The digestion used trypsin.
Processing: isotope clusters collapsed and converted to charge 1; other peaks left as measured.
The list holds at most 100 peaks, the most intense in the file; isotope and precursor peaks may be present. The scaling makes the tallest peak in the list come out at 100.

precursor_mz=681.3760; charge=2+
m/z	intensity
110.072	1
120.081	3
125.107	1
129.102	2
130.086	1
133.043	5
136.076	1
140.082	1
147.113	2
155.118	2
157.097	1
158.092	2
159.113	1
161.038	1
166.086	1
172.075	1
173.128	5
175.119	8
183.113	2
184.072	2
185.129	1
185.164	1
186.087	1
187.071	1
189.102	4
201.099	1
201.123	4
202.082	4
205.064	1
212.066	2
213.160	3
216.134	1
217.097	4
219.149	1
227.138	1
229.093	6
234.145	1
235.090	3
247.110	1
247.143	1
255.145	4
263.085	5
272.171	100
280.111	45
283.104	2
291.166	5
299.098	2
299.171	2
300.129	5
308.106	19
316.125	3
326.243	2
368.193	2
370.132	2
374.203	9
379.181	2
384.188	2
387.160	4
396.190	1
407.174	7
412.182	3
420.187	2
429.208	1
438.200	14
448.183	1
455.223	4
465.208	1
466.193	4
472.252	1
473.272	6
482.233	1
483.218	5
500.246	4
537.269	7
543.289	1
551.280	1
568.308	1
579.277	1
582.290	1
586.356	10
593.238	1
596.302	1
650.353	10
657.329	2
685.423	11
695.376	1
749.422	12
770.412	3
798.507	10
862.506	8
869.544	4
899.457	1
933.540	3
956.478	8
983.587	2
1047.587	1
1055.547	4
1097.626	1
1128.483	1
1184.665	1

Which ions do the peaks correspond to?
438.200: y4+, 749.422: y7+, 685.423: y7-CH4SO+, 650.353: y6+, 798.507: y8-CH4SO+, 586.356: y6-CH4SO+, 374.203: y4-CH4SO+, 862.506: y8+, 537.269: y5+, 473.272: y5-CH4SO+, 300.129: internal NNA, 291.166: y3+, 483.218: b5-NH3+, 173.128: a2+, 387.160: internal SNNA, 869.544: y9-CH4SO+, 500.246: b5+, 201.123: b2+, 933.540: y9+, 412.182: b4-NH3+, 316.125: internal SNN, 129.102: y1-H2O+, 183.113: b2-H2O+, 147.113: y1+, 420.187: y4-H2O+, 299.171: internal NAL, 326.243: internal LVL, 983.587: y10-CH4SO+, 234.145: y2+, 429.208: b4+, 1047.587: y10+, 596.302: b6-NH3+, 482.233: b5-H2O+, 130.086: y1-NH3+, 695.376: b7-NH3+, 472.252: a5+, 1097.626: y11-CH4SO+, 216.134: y2-H2O+, 1184.665: y12-CH4SO+

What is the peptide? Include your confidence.
LSNNALVLVM[+15.9949]GSK
Assignment confidence: 99%

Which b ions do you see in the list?
b2, b4 and b5.

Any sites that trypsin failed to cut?
No missed sites.